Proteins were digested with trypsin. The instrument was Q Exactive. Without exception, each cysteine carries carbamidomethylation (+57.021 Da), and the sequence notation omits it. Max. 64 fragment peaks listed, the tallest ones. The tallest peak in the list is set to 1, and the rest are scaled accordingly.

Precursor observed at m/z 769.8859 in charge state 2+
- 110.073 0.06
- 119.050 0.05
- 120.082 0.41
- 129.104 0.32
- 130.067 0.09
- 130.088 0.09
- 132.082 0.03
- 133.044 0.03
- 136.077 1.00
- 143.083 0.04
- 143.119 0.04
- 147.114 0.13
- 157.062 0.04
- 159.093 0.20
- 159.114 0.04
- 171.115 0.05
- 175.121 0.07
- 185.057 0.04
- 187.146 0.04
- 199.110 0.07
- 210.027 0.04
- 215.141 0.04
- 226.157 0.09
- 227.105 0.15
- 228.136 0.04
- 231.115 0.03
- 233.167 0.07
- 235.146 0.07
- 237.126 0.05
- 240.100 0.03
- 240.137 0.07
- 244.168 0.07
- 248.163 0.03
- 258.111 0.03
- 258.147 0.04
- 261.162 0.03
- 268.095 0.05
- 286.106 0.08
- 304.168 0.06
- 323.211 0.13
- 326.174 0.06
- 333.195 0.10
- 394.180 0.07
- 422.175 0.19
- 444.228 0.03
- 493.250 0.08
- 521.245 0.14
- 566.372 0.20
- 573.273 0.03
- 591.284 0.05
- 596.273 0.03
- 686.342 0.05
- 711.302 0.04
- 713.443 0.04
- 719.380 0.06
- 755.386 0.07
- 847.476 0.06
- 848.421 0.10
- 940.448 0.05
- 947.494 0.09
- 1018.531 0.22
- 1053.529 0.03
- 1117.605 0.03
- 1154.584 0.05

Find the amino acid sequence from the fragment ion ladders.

The precursor ion at m/z 769.8859 carries charge 2+, so its neutral mass is 1537.757 Da.

y series, C-terminal end first, starting from the mass of water plus a proton (19.018):
y1 147.114: +128.096 = K
y2 333.195: +186.081 = W
y4 591.284: +258.089 = possibly E + E
y5 719.380: +128.096 = K
y6 848.421: +129.041 = E
y7 947.494: +99.073 = V
y8 1018.531: +71.037 = A
y9 1117.605: +99.074 = V
Spacing between the final y ion and MH+: 421.16 = an open gap

b series (read from the N-terminus; start 1.007, a proton):
b(n) 422.175: +421.168 = an open gap
b(n) 521.245: +99.070 = V

The steps fix <421.168>VAVEK<258.089>WK, where a mass stands for residues that they leave open.

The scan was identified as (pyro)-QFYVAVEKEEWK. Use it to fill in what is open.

(pyro)-QFY weighs 421.164, for the gap of 421.168.
EE weighs 258.085, for the gap of 258.089.
The peptide's calculated mass is 1537.745 Da.

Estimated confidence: 0.90
What each peak is:
m/z 136.077: immonium Y
m/z 120.082: immonium F
m/z 129.104: y(1)-H2O
m/z 1018.531: y(8)
m/z 159.093: immonium W
m/z 422.175: b(3)
m/z 521.245: b(4)
m/z 147.114: y(1)
m/z 333.195: y(2)
m/z 848.421: y(6)
m/z 947.494: y(7)
m/z 130.088: y(1)-NH3
m/z 493.250: a(4)
m/z 394.180: a(3)
m/z 240.137: int. EK-H2O
m/z 719.380: y(5)
m/z 591.284: y(4)
m/z 171.115: int. VA
m/z 143.119: int. VA-CO
m/z 258.147: int. EK
m/z 1117.605: y(9)
m/z 444.228: y(3)-H2O
m/z 573.273: y(4)-H2O
m/z 231.115: a(2)